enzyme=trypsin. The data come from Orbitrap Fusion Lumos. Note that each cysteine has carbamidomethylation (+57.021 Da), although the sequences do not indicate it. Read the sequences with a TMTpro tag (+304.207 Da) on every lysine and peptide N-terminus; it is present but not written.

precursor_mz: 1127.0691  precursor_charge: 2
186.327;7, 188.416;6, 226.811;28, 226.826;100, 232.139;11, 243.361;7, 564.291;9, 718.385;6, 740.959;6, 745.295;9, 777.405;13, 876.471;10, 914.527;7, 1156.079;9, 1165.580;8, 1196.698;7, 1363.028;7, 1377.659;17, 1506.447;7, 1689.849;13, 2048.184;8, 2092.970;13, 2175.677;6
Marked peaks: y2 at 232.139; y10 at 1165.580; y12 at 1377.659; y15 at 1689.849; b3 at 564.291; b5 at 777.405; b6 at 876.471
Proposed sequence: GSDVNVPDAVFAWMLDGR
Certainty: 90%
PTMs: only the fixed ones
Cleavages seen: 5 of 17
Precursor neutral mass: 2252.124 Da